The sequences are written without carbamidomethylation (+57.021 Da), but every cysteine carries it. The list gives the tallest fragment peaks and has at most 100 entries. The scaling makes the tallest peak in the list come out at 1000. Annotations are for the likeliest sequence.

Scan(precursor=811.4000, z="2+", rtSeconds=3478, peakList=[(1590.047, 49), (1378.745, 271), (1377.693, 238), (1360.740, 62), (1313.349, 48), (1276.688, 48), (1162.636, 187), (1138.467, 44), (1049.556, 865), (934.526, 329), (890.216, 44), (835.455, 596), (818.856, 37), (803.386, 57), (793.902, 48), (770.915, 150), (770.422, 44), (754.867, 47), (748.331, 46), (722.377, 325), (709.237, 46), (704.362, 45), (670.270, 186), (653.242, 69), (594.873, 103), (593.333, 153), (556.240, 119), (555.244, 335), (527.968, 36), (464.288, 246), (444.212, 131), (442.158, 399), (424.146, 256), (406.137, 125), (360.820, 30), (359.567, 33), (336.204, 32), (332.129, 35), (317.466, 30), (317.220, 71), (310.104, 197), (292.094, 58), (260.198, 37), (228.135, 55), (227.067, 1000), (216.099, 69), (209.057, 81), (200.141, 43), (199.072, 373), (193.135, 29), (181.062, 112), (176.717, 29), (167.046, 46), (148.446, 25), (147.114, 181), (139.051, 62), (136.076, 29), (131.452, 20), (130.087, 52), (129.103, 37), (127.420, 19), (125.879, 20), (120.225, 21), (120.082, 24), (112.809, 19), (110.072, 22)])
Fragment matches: 147.11 = y1; 260.20 = y2; 317.22 = y3; 464.29 = y4; 593.33 = y5; 722.38 = y6; 835.46 = y7; 934.53 = y8; 1049.56 = y9; 1162.64 = y10; 1276.69 = y11; 129.10 = y1-H2O; 130.09 = y1-NH3; 704.36 = y6-H2O; 227.07 = b2-H2O; 442.16 = b4-H2O; 555.24 = b5-H2O; 670.27 = b6-H2O; 200.14 = int NL-CO; 216.10 = int TN; 228.14 = int NL; 444.21 = int TNLD; 120.08 = immonium F
Matches:
* (+42.01)-DSTNLDVLEEFGIK [very likely]
Mods: acetylation on the N-terminus
Elemental formula: C71H112N16O27
Mass error: -1.7 ppm
Observed mass: 1620.785 Da
Stretches of unproven order: D1-T3

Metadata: Taxonomy: Homo sapiens. enzyme=trypsin. Acquired with HCD fragmentation.